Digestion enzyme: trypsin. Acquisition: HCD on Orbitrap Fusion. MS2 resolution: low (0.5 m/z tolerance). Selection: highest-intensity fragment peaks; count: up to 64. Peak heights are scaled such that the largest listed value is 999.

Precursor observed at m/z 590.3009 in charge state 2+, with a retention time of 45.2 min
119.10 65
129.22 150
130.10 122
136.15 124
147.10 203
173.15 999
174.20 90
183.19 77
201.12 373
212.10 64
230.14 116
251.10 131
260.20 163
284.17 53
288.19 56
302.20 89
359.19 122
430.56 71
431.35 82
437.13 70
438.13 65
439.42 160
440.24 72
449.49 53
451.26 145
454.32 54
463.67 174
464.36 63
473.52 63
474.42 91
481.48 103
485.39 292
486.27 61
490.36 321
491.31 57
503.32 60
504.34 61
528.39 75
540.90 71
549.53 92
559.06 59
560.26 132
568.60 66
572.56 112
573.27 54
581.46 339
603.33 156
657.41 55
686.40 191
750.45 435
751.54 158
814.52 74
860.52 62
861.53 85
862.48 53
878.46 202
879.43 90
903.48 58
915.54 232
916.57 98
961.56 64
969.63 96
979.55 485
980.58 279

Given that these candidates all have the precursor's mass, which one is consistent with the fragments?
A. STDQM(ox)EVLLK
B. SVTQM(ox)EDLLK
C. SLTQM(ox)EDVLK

Option C. Matching the b and y ions to the spectrum gives 2 for A, 3 for B and 13 for C.

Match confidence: near certain
Ions assigned: 173.15 -> a2, 979.55 -> y8, 750.45 -> y6, 201.12 -> b2, 581.46 -> precursor-H2O^2, 490.36 -> y8^2, 980.58 -> y8 13C, 147.10 -> y1, 878.46 -> y7, 260.20 -> y2, 751.54 -> y6 13C, 603.33 -> y5, 560.26 -> b5-NH3, 359.19 -> y3, 474.42 -> y4, 879.43 -> y7 13C, 302.20 -> b3, 183.19 -> b2-H2O, 961.56 -> y8-H2O, 860.52 -> y7-H2O, 903.48 -> b8-NH3, 284.17 -> b3-H2O